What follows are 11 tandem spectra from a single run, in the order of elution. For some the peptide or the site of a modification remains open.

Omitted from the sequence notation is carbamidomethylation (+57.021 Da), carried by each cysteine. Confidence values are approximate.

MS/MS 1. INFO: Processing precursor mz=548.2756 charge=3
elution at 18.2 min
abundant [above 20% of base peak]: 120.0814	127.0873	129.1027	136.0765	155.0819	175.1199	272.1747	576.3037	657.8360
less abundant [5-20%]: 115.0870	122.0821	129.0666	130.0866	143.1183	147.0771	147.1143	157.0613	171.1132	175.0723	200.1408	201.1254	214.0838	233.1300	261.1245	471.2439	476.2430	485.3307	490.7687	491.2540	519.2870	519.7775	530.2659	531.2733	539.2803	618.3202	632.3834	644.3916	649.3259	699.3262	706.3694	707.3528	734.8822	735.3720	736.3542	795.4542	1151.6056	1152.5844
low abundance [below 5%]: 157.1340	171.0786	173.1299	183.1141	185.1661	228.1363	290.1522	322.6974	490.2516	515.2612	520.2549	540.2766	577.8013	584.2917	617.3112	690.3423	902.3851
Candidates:
* SSGPYGGGGQYFAK[Methyl]PR - 0.85
PTMs: methylation on K14 | Theoretical neutral mass: 1641.7900 Da | Precursor mass error: +9.1 ppm | Source protein: Heterogeneous nuclear ribonucleoprotein A1 (HNRNPA1, P09651) | Species: Homo sapiens
What each peak is:
imm F	120.0814
GP-CO internal	127.0873
imm Y	136.0765
a2	147.0771
GP internal	155.0819
b2-H2O	157.0613
b2	175.0723
y1	175.1199
b3-H2O	214.0838
PY-CO internal	233.1300
PY internal	261.1245
y2	272.1747
y13³⁺	471.2439
y4	485.3307
y14³⁺	490.2516
y8²⁺	490.7687
y9²⁺	519.2870
y10-NH3²⁺	539.2803
y11²⁺	576.3037
y5	632.3834
y12-NH3²⁺	649.3259
y12²⁺	657.8360
y13²⁺	706.3694
y14²⁺	734.8822
y6	795.4542
y11	1151.6056

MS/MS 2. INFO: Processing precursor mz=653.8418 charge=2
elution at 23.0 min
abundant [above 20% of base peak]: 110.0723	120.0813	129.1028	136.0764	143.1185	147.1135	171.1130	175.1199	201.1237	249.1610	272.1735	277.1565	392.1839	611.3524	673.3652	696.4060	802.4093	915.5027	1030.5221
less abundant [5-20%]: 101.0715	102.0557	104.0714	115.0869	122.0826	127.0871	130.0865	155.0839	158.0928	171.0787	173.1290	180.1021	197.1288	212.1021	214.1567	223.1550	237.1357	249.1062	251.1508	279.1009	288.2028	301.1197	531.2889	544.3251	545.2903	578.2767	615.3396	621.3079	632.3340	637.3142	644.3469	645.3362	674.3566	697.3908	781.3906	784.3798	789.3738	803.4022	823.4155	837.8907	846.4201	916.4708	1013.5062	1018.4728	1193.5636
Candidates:
* LYDIEQ[Deamidated]QQIR - 0.95
PTMs: deamidation on Q6 | Theoretical neutral mass: 1305.6565 Da | Precursor mass error: +9.6 ppm | Source protein: Lambda-crystallin homolog (CRYL1, Q9Y2S2) | Species: Homo sapiens
What each peak is:
imm Q	101.0715
imm E	102.0557
imm Y	136.0764
y1-NH3	158.0928
y1	175.1199
a2	249.1610
b2	277.1565
YD internal	279.1009
y2	288.2028
b3	392.1839
y4	544.3251
y5	673.3652
y6	802.4093
y7	915.5027
y8	1030.5221

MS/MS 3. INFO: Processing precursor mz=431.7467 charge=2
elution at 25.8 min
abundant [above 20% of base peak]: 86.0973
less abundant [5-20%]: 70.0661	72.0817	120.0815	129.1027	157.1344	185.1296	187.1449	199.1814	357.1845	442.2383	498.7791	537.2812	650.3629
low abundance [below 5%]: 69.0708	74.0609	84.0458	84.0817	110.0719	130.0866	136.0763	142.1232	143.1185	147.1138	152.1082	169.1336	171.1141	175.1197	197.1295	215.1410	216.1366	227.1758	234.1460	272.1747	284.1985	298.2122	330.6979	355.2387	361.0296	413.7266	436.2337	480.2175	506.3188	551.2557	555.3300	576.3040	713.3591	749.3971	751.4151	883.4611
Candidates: no reliable match

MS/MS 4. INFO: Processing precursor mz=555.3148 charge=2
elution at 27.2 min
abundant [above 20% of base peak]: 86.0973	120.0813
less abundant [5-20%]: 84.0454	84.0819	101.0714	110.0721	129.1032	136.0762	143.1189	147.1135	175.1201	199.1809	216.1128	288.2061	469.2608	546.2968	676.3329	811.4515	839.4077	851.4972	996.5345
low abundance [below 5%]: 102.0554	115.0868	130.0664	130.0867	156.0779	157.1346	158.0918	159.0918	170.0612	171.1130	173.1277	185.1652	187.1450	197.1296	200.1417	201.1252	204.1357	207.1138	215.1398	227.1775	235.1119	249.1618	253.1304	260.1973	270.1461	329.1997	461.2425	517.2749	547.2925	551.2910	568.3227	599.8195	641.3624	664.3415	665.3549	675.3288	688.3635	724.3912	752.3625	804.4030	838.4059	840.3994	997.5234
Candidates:
* IGQSK[Formyl]VFFR - 0.75
* IGQS[Formyl]KVFFR - 0.15
These differ only in where the modification sits.
Source protein: Myosin-9 (MYH9, P35579) | Species: Homo sapiens
What each peak is (best match):
imm Q-NH3	84.0454
imm L/I	86.0973
imm Q	101.0714
imm F	120.0813
a2	143.1189
y1-NH3	158.0918
b2	171.1130
y1	175.1201
y7-H2O²⁺	461.2425
y3	469.2608
prec-H2O²⁺	546.2968
y4-NH3	551.2910
y4	568.3227
b6	641.3624
y6	811.4515
y8	996.5345

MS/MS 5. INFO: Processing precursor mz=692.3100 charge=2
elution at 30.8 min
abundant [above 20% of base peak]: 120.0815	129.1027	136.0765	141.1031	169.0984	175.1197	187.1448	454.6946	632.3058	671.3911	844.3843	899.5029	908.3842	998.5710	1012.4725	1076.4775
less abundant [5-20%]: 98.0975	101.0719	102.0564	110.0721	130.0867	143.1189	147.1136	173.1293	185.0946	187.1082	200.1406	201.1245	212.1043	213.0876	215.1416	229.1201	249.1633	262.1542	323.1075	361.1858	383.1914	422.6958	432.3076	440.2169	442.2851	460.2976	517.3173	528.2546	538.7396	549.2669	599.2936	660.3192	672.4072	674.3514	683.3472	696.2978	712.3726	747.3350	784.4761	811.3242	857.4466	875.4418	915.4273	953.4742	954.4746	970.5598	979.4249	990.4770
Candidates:
* [Formyl]-M[Oxidation]FADYLAHESR - 0.65
What each peak is:
imm E	102.0564
imm H	110.0721
imm F	120.0815
imm Y	136.0765
y1	175.1197
y2	262.1542
b2	323.1075
y4	528.2546
y5	599.2936
y6	712.3726
y7	875.4418
y8	990.4770

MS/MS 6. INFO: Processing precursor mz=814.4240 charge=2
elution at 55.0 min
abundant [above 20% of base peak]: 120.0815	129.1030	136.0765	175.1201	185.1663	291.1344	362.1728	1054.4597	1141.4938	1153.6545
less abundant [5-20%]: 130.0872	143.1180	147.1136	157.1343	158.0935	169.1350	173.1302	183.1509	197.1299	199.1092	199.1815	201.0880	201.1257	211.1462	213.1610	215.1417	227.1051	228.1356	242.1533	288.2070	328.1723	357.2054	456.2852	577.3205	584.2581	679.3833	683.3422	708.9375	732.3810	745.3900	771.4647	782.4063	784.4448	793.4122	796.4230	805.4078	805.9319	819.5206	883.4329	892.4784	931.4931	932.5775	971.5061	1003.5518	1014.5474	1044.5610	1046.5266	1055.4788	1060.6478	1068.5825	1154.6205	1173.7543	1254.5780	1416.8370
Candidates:
* [Formyl]-VAAENALSVAEEQIR - 0.35
What each peak is:
y1-NH3	158.0935
y1	175.1201
b2	199.1092
a3	242.1533
y2	288.2070
y6	745.3900
prec-H2O²⁺	805.4078
y8	931.4931
y9	1044.5610

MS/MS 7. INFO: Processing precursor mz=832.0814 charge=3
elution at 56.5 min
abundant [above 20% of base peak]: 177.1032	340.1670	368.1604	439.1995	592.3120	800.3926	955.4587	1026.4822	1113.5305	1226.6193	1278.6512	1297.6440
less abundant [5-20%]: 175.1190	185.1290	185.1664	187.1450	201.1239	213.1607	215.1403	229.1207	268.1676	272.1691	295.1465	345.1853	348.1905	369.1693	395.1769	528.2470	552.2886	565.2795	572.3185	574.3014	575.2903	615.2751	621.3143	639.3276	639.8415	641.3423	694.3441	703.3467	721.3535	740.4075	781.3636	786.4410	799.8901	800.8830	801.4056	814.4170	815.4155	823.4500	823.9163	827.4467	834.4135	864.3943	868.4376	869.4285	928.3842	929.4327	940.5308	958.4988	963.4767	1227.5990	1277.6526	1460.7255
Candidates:
* LVEEGIVSPSDLDLVM[Oxidation]SEGLGM[Dioxidation]R - 0.40
What each peak is:
y1	175.1190
a2	185.1664
b2	213.1607
y3	395.1769
y5	565.2795
b6	641.3423
b7	740.4075
y7	781.3636
b8	827.4467
y8	928.3842

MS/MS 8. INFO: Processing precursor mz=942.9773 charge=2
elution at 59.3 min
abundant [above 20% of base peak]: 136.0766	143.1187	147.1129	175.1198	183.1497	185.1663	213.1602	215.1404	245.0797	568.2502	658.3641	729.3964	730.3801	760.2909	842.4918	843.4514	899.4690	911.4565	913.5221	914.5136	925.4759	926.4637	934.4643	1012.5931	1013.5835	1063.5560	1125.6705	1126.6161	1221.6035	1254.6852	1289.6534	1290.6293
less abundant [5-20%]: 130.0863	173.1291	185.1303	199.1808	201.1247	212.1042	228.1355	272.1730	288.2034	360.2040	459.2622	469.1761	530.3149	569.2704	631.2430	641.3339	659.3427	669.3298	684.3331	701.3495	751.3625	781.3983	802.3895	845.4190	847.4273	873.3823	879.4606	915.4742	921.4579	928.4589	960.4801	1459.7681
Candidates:
* N[Deamidated]EEDAAELVALAQAVNAR - 0.98
PTMs: deamidation on N1 | Theoretical neutral mass: 1883.9225 Da | Precursor mass error: +9.3 ppm | Source protein: Ubiquitin-like modifier-activating enzyme 1 (UBA1, P22314) | Species: Homo sapiens
What each peak is:
y1	175.1198
b2	245.0797
y3	360.2040
y4	459.2622
y5	530.3149
y6-NH3	641.3339
y6	658.3641
y7	729.3964
y8	842.4918
y9	913.5221
prec-NH3²⁺	934.4643
y10	1012.5931
y11	1125.6705

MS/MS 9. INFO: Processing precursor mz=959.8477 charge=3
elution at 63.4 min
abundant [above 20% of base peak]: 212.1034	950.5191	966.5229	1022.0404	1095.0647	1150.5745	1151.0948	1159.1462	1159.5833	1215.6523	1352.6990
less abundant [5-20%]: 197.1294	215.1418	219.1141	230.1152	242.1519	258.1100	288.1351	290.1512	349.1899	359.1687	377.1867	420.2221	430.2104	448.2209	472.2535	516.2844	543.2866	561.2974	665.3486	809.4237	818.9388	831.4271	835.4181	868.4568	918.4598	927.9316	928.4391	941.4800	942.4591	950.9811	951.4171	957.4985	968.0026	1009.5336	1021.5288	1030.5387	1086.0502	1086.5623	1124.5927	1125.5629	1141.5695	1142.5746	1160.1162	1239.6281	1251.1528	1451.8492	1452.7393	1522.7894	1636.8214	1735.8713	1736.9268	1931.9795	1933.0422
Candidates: no confident match

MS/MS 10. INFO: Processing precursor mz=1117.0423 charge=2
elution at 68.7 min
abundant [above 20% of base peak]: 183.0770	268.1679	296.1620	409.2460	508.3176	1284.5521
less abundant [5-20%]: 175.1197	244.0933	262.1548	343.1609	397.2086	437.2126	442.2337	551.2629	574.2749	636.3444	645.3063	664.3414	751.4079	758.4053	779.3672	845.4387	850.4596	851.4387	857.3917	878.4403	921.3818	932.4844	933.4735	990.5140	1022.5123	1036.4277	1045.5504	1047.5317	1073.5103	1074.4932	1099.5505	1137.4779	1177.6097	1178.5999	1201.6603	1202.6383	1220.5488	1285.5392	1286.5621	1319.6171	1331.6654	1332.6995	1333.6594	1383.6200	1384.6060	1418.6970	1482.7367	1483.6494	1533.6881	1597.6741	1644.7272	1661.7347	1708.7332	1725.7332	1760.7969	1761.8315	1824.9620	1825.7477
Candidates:
* [Formyl]-GPLLVQDVVFTDEM[Oxidation]AHFDR - 0.90
PTMs: formylation on the N-terminus and oxidation on M14 | Theoretical neutral mass: 2232.0521 Da | Precursor mass error: +8.0 ppm
What each peak is:
y1	175.1197
b2	183.0770
QD internal	244.0933
a3	268.1679
b3	296.1620
VQD internal	343.1609
b4	409.2460
y3	437.2126
VQDV internal	442.2337
b5	508.3176
y4	574.2749
y5	645.3063
b7	751.4079
b8	850.4596
y7-CH4SO	857.3917
y7	921.3818
y8	1036.4277
y9	1137.4779
y10	1284.5521
y11	1383.6200
y13	1597.6741
y14-NH3	1708.7332
y14	1725.7332

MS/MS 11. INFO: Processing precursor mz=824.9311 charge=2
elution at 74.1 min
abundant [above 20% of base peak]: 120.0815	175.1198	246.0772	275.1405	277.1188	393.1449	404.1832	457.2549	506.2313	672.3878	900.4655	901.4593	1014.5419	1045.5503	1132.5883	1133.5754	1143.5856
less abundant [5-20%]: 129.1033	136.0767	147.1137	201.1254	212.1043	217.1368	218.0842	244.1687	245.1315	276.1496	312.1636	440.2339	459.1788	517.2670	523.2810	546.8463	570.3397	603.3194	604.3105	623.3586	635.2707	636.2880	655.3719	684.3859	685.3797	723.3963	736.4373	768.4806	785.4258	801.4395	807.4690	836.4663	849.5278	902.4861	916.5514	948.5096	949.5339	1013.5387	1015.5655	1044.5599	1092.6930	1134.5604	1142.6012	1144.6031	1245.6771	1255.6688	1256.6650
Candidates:
* [Formyl]-VFEISPFEPWITR - 0.85
PTMs: formylation on the N-terminus | Theoretical neutral mass: 1647.8297 Da | Precursor mass error: +10.9 ppm | Source protein: NADH dehydrogenase [ubiquinone] 1 alpha subcomplex subunit 9, mitochondrial (NDUFA9, Q16795) | Species: Homo sapiens
What each peak is:
imm F	120.0815
y1	175.1198
b2	275.1405
b3	404.1832
b4	517.2670
y8²⁺	523.2810
b5	604.3105
y5-NH3	655.3719
y5	672.3878
y6	801.4395
y7	948.5096
y8	1045.5503
y9	1132.5883
y10	1245.6771

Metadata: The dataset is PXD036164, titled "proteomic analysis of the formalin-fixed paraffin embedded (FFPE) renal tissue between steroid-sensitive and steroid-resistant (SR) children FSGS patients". The origin of the sample is Homo sapiens. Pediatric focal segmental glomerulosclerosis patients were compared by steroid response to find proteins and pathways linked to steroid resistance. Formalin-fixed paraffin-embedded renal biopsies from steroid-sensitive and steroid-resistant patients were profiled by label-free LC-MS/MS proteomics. Recorded for this sample: material: kidney biopsy, formalin-fixed paraffin-embedded; clinical group: focal segmental glomerulosclerosis (children). For digestion, trypsin was used. Recorded with HCD fragmentation (instrument: Q Exactive HF).